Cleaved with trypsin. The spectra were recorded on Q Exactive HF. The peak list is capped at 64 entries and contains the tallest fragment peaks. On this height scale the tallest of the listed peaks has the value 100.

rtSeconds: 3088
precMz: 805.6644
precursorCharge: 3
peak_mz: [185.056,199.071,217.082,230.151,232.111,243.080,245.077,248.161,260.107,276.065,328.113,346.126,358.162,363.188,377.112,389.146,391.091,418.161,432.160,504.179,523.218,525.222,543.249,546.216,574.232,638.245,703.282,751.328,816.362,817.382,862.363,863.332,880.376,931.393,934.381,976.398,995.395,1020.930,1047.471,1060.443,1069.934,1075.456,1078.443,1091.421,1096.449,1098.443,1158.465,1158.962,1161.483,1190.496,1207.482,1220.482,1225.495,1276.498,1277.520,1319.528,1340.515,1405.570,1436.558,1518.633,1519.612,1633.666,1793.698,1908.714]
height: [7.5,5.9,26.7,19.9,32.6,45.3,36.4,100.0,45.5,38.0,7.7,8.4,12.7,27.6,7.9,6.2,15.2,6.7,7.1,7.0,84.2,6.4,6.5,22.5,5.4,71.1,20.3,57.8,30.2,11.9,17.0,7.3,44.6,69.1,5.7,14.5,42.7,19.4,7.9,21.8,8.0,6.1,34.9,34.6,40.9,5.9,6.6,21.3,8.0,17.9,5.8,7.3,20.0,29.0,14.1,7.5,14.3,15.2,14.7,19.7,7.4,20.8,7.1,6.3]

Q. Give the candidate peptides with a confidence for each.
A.
1. VC[Carbamidomethyl]N[Deamidated]GVRDC[Carbamidomethyl]LDETDELDC[Carbamidomethyl]DTK - 0.99

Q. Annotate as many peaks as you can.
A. 248.161 y2, 523.218 y4, 638.245 y5, 751.328 y6, 260.107 b2, 880.376 y7, 995.395 y8, 1096.449 y9, 276.065 internal-C[Carbamidomethyl]N[Deamidated], 245.077 internal-DE, 1078.443 y18++, 232.111 a2, 363.188 y3, 217.082 internal-TD, 1225.495 y10, 230.151 y2-H2O, 1020.930 y17++, 1190.496 b10, 862.363 y7-H2O, 391.091 internal-DC[Carbamidomethyl]D, 1436.558 y12-NH3, 1340.515 y11, 358.162 internal-LDE, 346.126 internal-DET, 1069.934 y18-NH3++, 377.112 internal-C[Carbamidomethyl]DT, 1047.471 a9, 328.113 internal-DET-H2O, 1319.528 b11, 432.160 b4, 504.179 internal-DC[Carbamidomethyl]LD, 1158.465 y19++, 389.146 internal-DC[Carbamidomethyl]L, 1075.456 b9, 199.071 internal-TD-H2O, 1207.482 y10-H2O, 934.381 y15-NH3++

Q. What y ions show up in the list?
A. y2, y3, y4, y5, y6, y7, y8, y9, y10, y11, y17, y18 and y19.

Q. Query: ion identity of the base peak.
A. Peak m/z 248.161 -> y2: the last 2 residues (TK), charge 1+.

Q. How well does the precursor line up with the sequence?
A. A theoretical m/z of 805.6630 puts the error at +1.7 ppm.